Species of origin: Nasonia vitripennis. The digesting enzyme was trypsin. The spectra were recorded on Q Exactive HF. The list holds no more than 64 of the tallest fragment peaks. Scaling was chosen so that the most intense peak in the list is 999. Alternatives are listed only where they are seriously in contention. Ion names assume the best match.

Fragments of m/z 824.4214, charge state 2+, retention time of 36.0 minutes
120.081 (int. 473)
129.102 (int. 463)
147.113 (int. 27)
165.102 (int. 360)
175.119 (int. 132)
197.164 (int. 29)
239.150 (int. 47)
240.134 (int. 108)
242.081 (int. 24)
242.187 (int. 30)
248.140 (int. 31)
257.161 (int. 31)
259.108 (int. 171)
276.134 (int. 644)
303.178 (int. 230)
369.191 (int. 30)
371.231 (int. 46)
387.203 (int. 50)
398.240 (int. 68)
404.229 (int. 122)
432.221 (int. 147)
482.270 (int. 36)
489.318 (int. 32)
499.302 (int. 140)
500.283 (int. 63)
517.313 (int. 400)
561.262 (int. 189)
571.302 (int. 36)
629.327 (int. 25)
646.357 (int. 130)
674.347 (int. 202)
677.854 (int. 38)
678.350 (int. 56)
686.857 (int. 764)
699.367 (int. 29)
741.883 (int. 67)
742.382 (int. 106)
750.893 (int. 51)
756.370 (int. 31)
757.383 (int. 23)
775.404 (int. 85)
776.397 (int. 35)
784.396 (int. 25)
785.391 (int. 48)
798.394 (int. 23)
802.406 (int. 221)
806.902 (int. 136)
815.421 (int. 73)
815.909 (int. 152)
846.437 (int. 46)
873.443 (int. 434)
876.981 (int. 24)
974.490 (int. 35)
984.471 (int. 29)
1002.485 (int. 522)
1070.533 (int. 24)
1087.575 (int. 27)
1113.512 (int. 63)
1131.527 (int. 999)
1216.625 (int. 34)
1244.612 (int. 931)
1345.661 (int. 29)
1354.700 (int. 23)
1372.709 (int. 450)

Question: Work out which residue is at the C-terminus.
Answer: Arginine [R].

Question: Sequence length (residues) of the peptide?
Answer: Residues: 13.

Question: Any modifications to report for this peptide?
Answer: The answer is no.

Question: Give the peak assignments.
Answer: 175.119 [y1 +R] | 303.178 [y2 +Q] | 432.221 [y3 +E] | 561.262 [y4 +E] | 674.347 [y5 +L] | 802.406 [y6 +Q] | 873.443 [y7 +A] | 1002.485 [y8 +E] | 1131.527 [y9 +E] | 1244.612 [y10 +L] | 1372.709 [y11 +K] | 686.857 [y11^2] | 750.893 [y12^2 +Q] | 276.134 [b2 +FQ] | 404.229 [b3 +K] | 517.313 [b4 +L] | 646.357 [b5 +E] | 775.404 [b6 +E] | 846.437 [b7 +A] | 974.490 [b8 +Q] | 1087.575 [b9 +L] | 1216.625 [b10 +E] | 1345.661 [b11 +E] | 784.396 [y6-H2O] | 984.471 [y8-H2O] | 1113.512 [y9-H2O] | 1354.700 [y11-H2O] | 677.854 [y11-H2O^2] | 678.350 [y11-NH3^2] | 741.883 [y12-H2O^2] | 259.108 [b2-NH3] | 387.203 [b3-NH3] | 499.302 [b4-H2O] | 500.283 [b4-NH3] | 629.327 [b5-NH3] | 757.383 [b6-H2O] | 248.140 [a2] | 489.318 [a4] | 815.421 [prec-H2O^2] | 815.909 [prec-NH3^2] | 242.187 [int. KL] | 257.161 [int. QK] | 371.231 [int. KLE] | 120.081 [imm(F)] | 742.382 [y12-H2O^2+i]

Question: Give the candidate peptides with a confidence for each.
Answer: FQKLEEAQLEEQR - confident

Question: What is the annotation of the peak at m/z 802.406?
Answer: m/z 802.406 is identified as y6, representing the last 6 residues (QLEEQR), charge 1+.

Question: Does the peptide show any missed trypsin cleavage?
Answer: 1, C-terminal to K3.

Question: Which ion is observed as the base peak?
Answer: m/z 1131.527, ion y9, the last 9 residues (EEAQLEEQR), charge 1+.

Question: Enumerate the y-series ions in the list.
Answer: y1, y2, y3, y4, y5, y6, y7, y8, y9, y10, y11 and y12.